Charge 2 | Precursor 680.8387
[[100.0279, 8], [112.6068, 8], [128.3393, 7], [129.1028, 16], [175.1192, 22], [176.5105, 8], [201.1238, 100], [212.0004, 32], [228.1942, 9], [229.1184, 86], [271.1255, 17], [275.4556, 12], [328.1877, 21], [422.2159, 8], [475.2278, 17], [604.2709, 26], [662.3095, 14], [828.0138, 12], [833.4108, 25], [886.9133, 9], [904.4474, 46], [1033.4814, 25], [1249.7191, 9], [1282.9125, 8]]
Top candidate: DIVEATKEGNER (prob. 99%)
Precursor error: -0.1 ppm
Bonds covered: 7 of 11
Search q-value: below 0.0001
Order not shown by the fragments: D1-I2, T6-K7, G9-E11
Annotation:
175.1192  y1
201.1238  a2
229.1184  b2
328.1877  b3
475.2278  y4
604.2709  y5
833.4108  y7
904.4474  y8
1033.4814  y9

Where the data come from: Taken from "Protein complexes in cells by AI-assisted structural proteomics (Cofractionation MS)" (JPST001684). The sample comes from Bacillus subtilis subsp. subtilis str. 168. Sample conditions: strain: 168. Enzyme used for proteolysis: trypsin. Instrument | Q Exactive.